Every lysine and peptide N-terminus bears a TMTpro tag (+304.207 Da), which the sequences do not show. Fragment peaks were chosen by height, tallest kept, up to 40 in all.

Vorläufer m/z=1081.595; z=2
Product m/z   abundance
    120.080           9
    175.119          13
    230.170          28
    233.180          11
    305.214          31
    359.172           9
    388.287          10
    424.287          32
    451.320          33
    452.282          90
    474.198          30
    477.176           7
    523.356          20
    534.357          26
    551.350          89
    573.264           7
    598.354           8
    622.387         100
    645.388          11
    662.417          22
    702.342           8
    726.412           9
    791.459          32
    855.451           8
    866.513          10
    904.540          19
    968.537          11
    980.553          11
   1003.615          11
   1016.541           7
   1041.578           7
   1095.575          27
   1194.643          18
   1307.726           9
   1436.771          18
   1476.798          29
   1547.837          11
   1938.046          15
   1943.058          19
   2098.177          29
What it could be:
1) FVAPFNDVIEQM[Oxidation]K	0.99
Calculated monoisotopic mass: 2161.1739 Da; Source protein: BRCA1-associated protein (Brap, Q99MP8); Location: 179-191; Organism: Mus musculus
Peak identities:
imm F	120.080
cleaved tag	305.214
PFN internal	359.172
a(1)	424.287
y(1)	451.320
b(1)	452.282
PFND internal	474.198
a(2)	523.356
y(2)-CH4SO	534.357
b(2)	551.350
PFNDV internal	573.264
y(2)	598.354
b(3)	622.387
y(3)-CH4SO	662.417
y(3)	726.412
y(4)-CH4SO	791.459
y(4)	855.451
b(5)	866.513
y(5)-CH4SO	904.540
y(5)	968.537
b(6)	980.553
y(6)-CH4SO	1003.615
b(7)	1095.575
b(8)	1194.643
b(9)	1307.726
b(10)	1436.771
y(10)-CH4SO	1476.798
y(11)-CH4SO	1547.837

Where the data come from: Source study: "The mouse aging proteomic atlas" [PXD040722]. The sample is from Mus musculus. Recorded for this sample: strain: C57BL/6J; genotype: wild type; mixed in run: ages 6, 15, 24 and 30 months. Digestion enzyme: trypsin. The data come from Orbitrap Fusion Lumos.